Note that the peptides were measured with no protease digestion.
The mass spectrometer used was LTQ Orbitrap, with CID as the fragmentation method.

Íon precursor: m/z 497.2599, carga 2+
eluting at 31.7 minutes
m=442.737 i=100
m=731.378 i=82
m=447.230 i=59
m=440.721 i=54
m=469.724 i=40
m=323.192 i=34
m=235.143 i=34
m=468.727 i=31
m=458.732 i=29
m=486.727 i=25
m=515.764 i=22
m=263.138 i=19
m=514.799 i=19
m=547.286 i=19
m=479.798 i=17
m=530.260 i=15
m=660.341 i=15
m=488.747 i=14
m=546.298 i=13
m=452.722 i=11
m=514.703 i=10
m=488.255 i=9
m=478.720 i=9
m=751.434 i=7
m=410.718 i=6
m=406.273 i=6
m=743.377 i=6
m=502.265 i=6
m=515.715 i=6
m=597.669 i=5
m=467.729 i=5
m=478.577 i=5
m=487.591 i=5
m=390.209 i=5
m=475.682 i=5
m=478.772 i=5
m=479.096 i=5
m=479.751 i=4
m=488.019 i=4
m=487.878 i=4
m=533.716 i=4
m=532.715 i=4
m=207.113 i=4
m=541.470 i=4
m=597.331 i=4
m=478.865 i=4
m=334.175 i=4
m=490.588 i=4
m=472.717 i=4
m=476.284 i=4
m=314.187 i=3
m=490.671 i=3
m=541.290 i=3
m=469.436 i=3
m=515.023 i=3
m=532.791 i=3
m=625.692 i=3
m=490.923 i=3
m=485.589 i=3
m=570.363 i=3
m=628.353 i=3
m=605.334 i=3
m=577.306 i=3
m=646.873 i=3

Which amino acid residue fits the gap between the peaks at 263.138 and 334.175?
The gap comes to 71.037. The residue that fits is alanine (A), residue mass 71.037.

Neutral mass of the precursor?
The value is 992.505 Da, the product of (m/z − 1.00728) and 2.

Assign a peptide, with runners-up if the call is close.
YVANVGTNR
Estimated confidence: 0.99

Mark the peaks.
235.143 a2; 263.138 b2; 334.175 b3; 390.209 y3; 447.230 y4; 488.255 p-H2O^2; 488.747 p-NH3^2; 530.260 b5-NH3; 546.298 y5; 547.286 b5; 660.341 y6; 731.378 y7

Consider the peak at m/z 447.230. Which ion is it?
m/z 447.230 corresponds to y4, i.e. the last 4 residues (GTNR), charge 1+.

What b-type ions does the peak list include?
b2, b3 and b5.

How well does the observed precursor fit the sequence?
Compared with the calculated m/z (497.2592), the error amounts to +1.3 ppm.